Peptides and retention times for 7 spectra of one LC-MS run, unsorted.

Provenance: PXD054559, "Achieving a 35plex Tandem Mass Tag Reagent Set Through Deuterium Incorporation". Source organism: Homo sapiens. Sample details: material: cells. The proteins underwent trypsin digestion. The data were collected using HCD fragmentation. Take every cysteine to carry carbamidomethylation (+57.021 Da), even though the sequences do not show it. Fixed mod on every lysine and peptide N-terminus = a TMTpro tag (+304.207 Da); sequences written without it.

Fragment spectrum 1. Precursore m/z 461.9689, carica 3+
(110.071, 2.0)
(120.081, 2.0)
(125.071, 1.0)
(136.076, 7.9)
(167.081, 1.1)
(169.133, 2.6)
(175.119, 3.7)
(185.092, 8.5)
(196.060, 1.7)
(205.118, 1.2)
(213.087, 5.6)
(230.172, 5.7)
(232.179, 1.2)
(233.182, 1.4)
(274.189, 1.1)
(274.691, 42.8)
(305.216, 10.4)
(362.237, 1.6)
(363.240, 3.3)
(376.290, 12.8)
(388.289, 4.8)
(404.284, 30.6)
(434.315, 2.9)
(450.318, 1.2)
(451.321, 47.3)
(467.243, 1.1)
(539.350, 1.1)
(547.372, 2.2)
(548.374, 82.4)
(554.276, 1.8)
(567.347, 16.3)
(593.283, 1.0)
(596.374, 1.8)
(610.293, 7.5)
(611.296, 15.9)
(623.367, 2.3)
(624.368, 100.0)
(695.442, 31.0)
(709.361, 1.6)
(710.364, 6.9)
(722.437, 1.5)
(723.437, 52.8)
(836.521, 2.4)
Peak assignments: 451.321 y1 +K, 548.374 y2 +P, 274.691 y2^2+, 404.284 b1 +V, 567.347 b2 +Y, 624.368 b3 +G, 723.437 b4 +V, 836.521 b5 +I, 376.290 a1, 539.350 a2, 596.374 a3, 695.442 a4, 136.076 Y immonium, 305.216 intact tag
Putative peptide: VYGVIPK
Estimated confidence: 0.99
Elution time: 53.2 minutes

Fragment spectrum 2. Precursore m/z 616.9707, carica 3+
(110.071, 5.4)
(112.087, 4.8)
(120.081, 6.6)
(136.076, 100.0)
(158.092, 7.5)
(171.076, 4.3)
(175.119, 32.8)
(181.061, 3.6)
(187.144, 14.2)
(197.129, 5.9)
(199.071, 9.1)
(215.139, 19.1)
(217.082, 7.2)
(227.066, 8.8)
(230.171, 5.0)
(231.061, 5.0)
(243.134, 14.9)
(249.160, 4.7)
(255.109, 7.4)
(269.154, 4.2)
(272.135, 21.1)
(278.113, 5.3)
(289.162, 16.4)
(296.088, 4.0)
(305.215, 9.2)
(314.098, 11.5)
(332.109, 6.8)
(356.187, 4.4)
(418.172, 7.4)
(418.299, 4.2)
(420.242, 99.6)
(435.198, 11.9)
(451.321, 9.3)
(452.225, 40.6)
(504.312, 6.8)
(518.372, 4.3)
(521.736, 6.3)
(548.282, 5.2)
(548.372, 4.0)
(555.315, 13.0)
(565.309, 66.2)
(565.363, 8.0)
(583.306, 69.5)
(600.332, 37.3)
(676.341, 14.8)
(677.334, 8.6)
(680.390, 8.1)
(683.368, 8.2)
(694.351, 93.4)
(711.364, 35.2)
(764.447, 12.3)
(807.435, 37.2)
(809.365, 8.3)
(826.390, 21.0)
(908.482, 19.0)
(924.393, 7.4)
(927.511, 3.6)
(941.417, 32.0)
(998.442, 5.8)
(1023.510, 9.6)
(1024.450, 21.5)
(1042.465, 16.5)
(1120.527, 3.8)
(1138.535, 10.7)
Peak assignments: 175.119 y1 +R, 289.162 y2 +N, 452.225 y3 +Y, 565.309 y4 +L, 694.351 y5 +E, 807.435 y6 +L, 908.482 y7 +T, 1023.510 y8 +D, 1138.535 y9 +D, 420.242 b1 +D, 583.306 b2 +Y, 711.364 b3 +Q, 826.390 b4 +D, 941.417 b5 +D, 1042.465 b6 +T, 158.092 y1-NH3, 272.135 y2-NH3, 435.198 y3-NH3, 548.282 y4-NH3, 676.341 y5-H2O, 1120.527 y9-H2O, 809.365 b4-NH3, 924.393 b5-NH3, 1024.450 b6-H2O, 555.315 a2, 683.368 a3, 187.144 int TL-CO, 197.129 int TL-H2O, 199.071 int DT-H2O, 215.139 int TL, 217.082 int DT, 231.061 int DD, 243.134 int LE, 278.113 int YN, 314.098 int DDT-H2O, 332.109 int DDT, 112.087 R-NH3 immonium, 136.076 Y immonium, 305.215 intact tag
Putative peptide: DYQDDTLELYNR
Estimated confidence: 0.99
Elution time: 43.1 minutes

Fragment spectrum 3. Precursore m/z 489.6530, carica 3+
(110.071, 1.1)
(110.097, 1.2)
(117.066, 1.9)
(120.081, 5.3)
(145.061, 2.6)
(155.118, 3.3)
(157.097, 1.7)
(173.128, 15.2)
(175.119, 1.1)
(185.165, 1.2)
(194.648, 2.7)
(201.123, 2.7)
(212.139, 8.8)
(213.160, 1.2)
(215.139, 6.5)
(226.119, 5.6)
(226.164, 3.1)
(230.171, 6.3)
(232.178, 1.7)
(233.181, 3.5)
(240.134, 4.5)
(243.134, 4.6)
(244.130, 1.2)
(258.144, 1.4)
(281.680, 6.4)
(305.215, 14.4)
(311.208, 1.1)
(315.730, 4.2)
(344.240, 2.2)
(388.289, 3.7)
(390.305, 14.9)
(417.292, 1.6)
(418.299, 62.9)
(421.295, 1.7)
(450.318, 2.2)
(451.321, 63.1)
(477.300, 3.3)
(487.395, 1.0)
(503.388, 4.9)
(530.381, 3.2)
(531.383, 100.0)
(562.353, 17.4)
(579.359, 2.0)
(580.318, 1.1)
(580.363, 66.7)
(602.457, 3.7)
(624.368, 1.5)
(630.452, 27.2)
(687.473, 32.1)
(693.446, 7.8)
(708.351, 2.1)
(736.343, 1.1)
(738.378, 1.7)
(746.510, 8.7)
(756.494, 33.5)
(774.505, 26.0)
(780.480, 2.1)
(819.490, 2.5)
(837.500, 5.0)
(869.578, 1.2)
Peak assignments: 451.321 y1 +K, 226.164 y1^2+, 580.363 y2 +E, 693.446 y3 +L, 780.480 y4 +S, 837.500 y5 +G, 418.299 b1 +I, 531.383 b2 +L, 630.452 b3 +V, 687.473 b4 +G, 774.505 b5 +S, 562.353 y2-H2O, 281.680 y2-H2O^2+, 819.490 y5-H2O, 756.494 b5-H2O, 869.578 b6-H2O, 390.305 a1, 503.388 a2, 602.457 a3, 746.510 a5, 117.066 int GS-CO, 145.061 int GS, 157.097 int VG, 173.128 int SL-CO, 185.165 int LV-CO, 201.123 int SL, 213.160 int LV, 215.139 int LE-CO, 226.119 int VGS-H2O, 240.134 int GSL-H2O, 243.134 int LE, 244.130 int VGS, 258.144 int GSL, 305.215 intact tag
Putative peptide: ILVGSLEK
Estimated confidence: 0.99
Elution time: 63.5 minutes

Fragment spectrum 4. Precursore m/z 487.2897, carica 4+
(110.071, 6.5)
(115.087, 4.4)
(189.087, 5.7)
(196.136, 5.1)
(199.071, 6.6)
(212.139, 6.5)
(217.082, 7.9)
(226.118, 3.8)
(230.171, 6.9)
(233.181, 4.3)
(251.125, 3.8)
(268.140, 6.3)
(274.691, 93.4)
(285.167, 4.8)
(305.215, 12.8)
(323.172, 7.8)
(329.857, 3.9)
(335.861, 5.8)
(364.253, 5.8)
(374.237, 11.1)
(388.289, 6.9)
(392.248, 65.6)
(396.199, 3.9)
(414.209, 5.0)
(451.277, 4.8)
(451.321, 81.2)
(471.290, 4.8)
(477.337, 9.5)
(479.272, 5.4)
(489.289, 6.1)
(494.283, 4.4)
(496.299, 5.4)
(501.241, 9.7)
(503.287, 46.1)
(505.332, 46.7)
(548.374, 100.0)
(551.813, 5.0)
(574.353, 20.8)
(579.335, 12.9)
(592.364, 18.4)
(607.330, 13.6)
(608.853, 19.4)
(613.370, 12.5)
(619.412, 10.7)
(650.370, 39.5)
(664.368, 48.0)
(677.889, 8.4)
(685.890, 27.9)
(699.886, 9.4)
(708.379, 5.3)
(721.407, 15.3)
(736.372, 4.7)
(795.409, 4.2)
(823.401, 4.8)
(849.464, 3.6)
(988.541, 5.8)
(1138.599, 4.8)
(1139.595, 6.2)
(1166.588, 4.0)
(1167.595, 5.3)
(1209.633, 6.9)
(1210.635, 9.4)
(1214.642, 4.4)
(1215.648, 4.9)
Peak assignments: 451.321 y1 +K, 548.374 y2 +P, 274.691 y2^2+, 619.412 y3 +A, 374.237 y4^2+ +Q, 471.290 y6^2+ +PP, 613.370 y8^2+ +QR, 677.889 y9^2+ +E, 392.248 b1 +S, 505.332 b2 +I, 592.364 b3 +S, 721.407 b4 +E, 849.464 b5 +Q, 503.287 b6^2+ +R, 551.813 b7^2+ +P, 664.368 b9^2+ +PQ, 699.886 b10^2+ +A, 574.353 b3-H2O, 988.541 b6-NH3, 494.283 b6-H2O^2+, 364.253 a1, 477.337 a2, 189.087 int SE-CO, 199.071 int SE-H2O, 217.082 int SE, 226.118 int PQ, 285.167 int QR, 323.172 int PPQ, 396.199 int EQR-H2O, 414.209 int EQR, 479.272 int QRPP, 501.241 int SEQR, 305.215 intact tag
Putative peptide: SISEQRPPQAPK
Estimated confidence: 0.99
Elution time: 20.1 minutes

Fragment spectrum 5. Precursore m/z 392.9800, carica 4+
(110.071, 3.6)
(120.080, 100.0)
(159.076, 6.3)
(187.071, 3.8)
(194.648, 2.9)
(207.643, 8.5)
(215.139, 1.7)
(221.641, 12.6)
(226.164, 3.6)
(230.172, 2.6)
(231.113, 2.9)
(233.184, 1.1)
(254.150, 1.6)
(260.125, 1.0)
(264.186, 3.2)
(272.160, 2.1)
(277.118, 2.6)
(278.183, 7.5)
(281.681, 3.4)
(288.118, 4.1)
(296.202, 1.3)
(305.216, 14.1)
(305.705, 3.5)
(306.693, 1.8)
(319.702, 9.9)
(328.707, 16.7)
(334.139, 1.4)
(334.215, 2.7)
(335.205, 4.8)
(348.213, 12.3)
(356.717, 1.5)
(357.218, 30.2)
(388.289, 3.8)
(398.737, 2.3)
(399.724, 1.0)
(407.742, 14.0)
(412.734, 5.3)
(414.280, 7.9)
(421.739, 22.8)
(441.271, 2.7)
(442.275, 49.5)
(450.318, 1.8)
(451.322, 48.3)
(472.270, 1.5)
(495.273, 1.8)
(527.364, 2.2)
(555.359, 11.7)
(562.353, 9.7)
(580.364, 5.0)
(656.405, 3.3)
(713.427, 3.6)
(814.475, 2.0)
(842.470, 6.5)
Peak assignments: 451.322 y1 +K, 226.164 y1^2+, 580.364 y2 +E, 442.275 b1 +H, 221.641 b1^2+, 555.359 b2 +L, 278.183 b2^2+, 656.405 b3 +T, 328.707 b3^2+, 713.427 b4 +G, 357.218 b4^2+, 842.470 b5 +E, 421.739 b5^2+, 495.273 b6^2+ +F, 562.353 y2-H2O, 281.681 y2-H2O^2+, 319.702 b3-H2O^2+, 348.213 b4-H2O^2+, 412.734 b5-H2O^2+, 414.280 a1, 527.364 a2, 814.475 a5, 159.076 int TG, 187.071 int GE, 215.139 int LT, 254.150 int LTG-H2O, 272.160 int LTG, 277.118 int EF, 288.118 int TGE, 334.139 int GEF, 110.071 H immonium, 120.080 F immonium, 305.216 intact tag
Putative peptide: HLTGEFEK
Estimated confidence: 0.99
Elution time: 27.5 minutes

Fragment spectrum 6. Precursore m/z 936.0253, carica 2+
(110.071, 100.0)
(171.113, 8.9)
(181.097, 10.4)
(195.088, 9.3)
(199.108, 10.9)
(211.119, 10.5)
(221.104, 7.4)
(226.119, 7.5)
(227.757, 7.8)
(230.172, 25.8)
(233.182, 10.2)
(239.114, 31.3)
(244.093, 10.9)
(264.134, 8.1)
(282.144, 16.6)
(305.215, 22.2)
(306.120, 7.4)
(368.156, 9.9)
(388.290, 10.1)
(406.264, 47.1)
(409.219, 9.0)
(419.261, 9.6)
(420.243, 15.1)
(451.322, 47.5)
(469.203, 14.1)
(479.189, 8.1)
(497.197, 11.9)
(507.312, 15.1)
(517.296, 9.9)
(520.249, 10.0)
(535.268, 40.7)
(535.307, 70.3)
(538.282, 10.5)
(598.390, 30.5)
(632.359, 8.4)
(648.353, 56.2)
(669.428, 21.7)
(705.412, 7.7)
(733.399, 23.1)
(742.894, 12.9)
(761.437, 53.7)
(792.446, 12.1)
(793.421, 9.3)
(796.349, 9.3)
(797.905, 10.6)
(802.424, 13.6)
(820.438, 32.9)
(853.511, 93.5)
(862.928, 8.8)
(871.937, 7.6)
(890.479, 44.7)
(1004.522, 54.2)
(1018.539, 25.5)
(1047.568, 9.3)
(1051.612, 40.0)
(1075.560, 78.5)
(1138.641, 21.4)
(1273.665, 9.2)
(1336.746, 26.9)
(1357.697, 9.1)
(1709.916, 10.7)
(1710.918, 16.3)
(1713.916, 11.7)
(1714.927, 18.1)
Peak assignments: 451.322 y1 +K, 598.390 y2 +F, 669.428 y3 +A, 853.511 y5 +PS, 1051.612 y7 +PT, 1138.641 y8 +S, 1336.746 y10 +PT, 406.264 b1 +T, 535.307 b2 +E, 632.359 b3 +P, 733.399 b4 +T, 820.438 b5 +S, 1018.539 b7 +PT, 1273.665 b10 +PSA, 517.296 b2-H2O, 802.424 b5-H2O, 507.312 a2, 705.412 a4, 792.446 a5, 305.215 intact tag
Putative peptide: TEPTSPTPSAFK
Estimated confidence: 0.99
Elution time: 37.8 minutes

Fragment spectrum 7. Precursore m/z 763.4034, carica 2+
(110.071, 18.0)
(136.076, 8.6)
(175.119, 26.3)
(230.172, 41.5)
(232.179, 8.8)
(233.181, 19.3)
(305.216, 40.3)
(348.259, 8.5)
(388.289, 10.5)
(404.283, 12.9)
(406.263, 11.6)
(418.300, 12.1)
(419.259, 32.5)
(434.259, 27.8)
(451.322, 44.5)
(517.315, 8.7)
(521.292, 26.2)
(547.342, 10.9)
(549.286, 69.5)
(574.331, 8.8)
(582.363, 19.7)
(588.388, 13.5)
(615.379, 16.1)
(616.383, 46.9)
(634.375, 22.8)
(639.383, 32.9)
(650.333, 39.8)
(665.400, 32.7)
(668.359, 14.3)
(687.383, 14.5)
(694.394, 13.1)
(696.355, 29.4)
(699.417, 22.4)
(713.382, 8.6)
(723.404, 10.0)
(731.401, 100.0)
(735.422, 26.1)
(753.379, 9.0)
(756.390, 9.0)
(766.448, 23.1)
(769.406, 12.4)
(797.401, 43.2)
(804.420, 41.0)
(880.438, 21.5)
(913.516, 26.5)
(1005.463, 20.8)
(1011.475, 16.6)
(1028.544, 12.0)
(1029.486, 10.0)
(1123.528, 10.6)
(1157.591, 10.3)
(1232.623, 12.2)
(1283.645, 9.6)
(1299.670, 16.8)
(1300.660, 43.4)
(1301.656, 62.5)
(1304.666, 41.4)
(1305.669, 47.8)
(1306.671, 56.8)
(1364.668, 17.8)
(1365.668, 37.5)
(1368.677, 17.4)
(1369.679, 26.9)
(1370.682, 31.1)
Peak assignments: 451.322 y1 +K, 582.363 y2 +M, 434.259 b1 +E, 549.286 b2 +D, 696.355 b3 +F, 797.401 b4 +T, 665.400 y3-CH4SO, 766.448 y4-CH4SO, 913.516 y5-CH4SO, 1028.544 y6-CH4SO, 880.438 b5-CH4SO, 1011.475 b6-CH4SO, 406.263 a1, 521.292 a2, 668.359 a3, 769.406 a4, 731.401 parent-CH4SO^2+, 305.216 intact tag
Putative peptide: EDFTM(ox)MK
Estimated confidence: 0.90
Elution time: 36.8 minutes